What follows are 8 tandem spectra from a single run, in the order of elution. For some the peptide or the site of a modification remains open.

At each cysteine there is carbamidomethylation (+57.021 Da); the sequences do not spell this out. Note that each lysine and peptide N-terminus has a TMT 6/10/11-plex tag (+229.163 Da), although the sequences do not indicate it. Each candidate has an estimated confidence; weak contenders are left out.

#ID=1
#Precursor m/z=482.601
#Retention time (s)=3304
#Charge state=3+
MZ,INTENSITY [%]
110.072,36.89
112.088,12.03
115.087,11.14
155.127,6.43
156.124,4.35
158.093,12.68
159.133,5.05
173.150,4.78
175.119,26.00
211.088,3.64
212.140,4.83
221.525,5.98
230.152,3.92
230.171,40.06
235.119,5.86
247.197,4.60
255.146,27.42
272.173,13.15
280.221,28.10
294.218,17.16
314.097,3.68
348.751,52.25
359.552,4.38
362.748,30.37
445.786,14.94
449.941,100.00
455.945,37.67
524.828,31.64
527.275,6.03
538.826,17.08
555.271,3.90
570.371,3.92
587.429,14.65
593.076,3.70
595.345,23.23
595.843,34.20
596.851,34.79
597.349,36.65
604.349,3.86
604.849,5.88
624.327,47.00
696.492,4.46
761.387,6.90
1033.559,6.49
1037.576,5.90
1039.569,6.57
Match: KHPS(+79.97)WPR [good]
Elemental formula: C58[13C]8H103N16[15N]2O16P
Peak assignments:
m/z 175.12: y1
m/z 272.17: y2
m/z 587.43: b1
m/z 294.22: b1++
m/z 362.75: b2++
m/z 158.09: y1-NH3
m/z 255.15: y2-NH3
m/z 527.28: y4-H3PO4
m/z 624.33: y5-H3PO4
m/z 761.39: y6-H3PO4
m/z 445.79: b4-H3PO4++
m/z 538.83: b5-H3PO4++
m/z 696.49: a2
m/z 449.94: precursor-H3PO4+++
m/z 235.12: internal HP
m/z 110.07: H immonium
m/z 112.09: R-NH3 immonium
m/z 230.17: tag ion

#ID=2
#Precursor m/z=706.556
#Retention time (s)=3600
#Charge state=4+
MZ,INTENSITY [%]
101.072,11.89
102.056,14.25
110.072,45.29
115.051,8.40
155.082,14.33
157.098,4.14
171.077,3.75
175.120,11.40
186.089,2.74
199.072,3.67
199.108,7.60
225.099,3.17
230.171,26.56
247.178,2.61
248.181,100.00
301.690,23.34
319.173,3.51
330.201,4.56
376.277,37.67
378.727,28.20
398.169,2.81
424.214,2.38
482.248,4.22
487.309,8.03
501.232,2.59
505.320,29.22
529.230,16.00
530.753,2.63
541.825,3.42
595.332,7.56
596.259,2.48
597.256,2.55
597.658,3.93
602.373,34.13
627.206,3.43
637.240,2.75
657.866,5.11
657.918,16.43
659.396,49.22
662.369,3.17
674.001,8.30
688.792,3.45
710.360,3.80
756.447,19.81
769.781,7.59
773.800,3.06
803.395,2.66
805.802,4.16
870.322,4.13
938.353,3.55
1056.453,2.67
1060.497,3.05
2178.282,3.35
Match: DSAY(+79.97)FS(+79.97)DLDAESEPTFGPEK [speculative] or DS(+79.97)AY(+79.97)FSDLDAESEPTFGPEK [speculative] or DSAY(+79.97)FSDLDAES(+79.97)EPTFGPEK [speculative]
The peaks do not settle the modification site.
Peak assignments for the first candidate:
m/z 376.28: y1
m/z 505.32: y2
m/z 602.37: y3
m/z 301.69: y3++
m/z 659.40: y4
m/z 330.20: y4++
m/z 487.31: y2-H2O
m/z 102.06: E immonium
m/z 230.17: tag ion

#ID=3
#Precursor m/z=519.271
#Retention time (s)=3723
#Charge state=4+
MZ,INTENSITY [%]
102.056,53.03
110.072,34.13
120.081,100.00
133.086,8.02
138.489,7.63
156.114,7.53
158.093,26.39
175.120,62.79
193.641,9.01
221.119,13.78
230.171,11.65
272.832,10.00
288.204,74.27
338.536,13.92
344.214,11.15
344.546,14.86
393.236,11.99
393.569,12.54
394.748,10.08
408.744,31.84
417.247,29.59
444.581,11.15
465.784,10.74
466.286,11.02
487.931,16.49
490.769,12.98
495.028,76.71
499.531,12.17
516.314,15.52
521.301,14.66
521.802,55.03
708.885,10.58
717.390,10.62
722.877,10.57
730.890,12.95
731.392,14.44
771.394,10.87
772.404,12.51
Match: RPHRGPQFGS(+79.97)EVELR [good]
Elemental formula: C84[13C]4H142N28[15N]O27P
Peak assignments:
m/z 175.12: y1
m/z 288.20: y2
m/z 417.25: y3
m/z 516.31: y4
m/z 193.64: b1++
m/z 465.78: b6++
m/z 158.09: y1-NH3
m/z 408.74: b5-NH3++
m/z 521.30: b7-NH3++
m/z 730.89: b11-H3PO4++
m/z 102.06: E immonium
m/z 110.07: H immonium
m/z 120.08: F immonium
m/z 230.17: tag ion
m/z 466.29: b6++ M+1
m/z 731.39: b11-H3PO4++ M+1

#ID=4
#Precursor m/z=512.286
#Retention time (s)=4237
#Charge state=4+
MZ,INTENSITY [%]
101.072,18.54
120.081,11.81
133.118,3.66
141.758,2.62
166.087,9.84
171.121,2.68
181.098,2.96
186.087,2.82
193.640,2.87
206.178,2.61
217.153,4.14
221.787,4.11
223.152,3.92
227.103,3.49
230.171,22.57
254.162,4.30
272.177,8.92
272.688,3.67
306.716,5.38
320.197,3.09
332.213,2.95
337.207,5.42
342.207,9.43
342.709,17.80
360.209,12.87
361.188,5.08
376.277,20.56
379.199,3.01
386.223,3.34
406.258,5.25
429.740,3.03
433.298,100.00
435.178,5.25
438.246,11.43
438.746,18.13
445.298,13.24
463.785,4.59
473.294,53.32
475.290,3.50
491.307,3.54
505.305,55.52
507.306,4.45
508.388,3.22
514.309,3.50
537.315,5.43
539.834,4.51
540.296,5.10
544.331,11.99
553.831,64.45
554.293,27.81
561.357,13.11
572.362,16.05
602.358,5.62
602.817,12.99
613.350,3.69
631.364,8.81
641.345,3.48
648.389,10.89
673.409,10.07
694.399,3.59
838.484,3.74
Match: no reliable match

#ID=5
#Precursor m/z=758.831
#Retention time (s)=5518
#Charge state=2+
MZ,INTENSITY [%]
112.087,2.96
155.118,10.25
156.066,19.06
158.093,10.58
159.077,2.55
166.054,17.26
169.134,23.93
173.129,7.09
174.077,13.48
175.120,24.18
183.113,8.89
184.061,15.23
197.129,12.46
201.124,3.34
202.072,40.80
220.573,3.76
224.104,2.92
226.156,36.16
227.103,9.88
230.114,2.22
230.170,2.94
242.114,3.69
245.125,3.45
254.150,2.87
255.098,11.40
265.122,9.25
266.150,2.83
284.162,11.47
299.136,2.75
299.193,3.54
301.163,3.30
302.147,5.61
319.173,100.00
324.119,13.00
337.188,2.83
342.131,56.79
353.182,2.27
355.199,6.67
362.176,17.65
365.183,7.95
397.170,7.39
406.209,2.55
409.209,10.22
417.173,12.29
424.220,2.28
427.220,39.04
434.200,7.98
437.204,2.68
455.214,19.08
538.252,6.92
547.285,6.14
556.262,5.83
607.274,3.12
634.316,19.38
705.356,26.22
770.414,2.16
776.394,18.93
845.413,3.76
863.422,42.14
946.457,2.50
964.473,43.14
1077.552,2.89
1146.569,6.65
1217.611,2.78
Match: unknown

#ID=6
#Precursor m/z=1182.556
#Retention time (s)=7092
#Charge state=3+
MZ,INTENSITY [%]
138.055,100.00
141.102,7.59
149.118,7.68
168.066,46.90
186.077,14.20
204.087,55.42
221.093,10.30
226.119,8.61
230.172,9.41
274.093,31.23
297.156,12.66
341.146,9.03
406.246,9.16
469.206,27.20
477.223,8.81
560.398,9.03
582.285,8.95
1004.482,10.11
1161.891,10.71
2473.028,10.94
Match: unknown

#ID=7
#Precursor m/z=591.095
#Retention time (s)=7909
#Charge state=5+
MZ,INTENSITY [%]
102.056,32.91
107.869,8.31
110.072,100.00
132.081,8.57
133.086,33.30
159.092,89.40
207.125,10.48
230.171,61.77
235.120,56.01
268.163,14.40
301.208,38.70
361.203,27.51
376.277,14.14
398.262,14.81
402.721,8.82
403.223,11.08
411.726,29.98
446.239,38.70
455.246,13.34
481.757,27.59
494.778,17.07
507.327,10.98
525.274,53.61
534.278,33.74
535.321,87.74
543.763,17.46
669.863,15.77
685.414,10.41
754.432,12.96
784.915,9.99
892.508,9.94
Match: unknown

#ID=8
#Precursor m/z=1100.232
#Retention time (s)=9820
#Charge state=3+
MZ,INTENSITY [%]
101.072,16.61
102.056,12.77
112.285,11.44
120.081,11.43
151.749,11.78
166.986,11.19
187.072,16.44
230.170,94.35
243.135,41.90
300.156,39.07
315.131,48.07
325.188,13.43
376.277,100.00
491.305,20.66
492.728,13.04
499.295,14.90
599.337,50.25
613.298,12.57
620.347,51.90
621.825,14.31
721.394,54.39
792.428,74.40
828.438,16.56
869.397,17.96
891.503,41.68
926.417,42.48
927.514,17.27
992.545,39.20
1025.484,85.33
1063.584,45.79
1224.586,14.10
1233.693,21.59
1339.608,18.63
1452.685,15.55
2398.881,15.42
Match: unassigned

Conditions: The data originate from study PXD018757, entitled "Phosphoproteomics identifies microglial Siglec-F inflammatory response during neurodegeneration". organism=Mus musculus. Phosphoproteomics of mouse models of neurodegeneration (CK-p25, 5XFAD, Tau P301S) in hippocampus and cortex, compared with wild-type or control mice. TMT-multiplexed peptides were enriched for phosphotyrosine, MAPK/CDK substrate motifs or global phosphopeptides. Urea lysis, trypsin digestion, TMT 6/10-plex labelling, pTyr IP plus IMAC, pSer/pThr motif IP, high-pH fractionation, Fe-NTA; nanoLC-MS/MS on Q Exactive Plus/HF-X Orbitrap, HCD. Conditions of this sample: method: TMT labelled, phosphopeptide enrichment, LC-MS/MS. The digestion used trypsin. The spectra were recorded with HCD fragmentation.